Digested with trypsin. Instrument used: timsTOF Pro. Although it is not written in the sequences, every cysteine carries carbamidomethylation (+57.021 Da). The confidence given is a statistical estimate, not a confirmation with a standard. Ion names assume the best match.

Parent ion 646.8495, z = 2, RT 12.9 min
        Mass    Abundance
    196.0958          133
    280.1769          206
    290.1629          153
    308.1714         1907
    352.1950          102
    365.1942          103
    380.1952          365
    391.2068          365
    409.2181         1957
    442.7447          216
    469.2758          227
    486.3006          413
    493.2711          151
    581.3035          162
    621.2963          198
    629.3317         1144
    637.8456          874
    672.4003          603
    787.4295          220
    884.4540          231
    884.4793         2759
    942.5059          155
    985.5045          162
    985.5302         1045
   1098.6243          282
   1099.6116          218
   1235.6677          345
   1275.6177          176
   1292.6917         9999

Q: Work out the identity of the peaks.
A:
1292.69 p
884.48 y8
409.22 b4
308.17 b3
985.53 y9
637.85 p-H2O²⁺
672.40 y6
486.30 y4
391.21 b4-H2O
1235.67 y11
1098.62 y10
469.28 y4-NH3
787.43 y7
442.74 y8²⁺
280.18 a3
621.30 b6
290.16 b3-H2O
493.27 y9²⁺
352.20 HLT internal

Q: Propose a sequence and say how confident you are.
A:
1. GHLTPDSVPLTR, 99%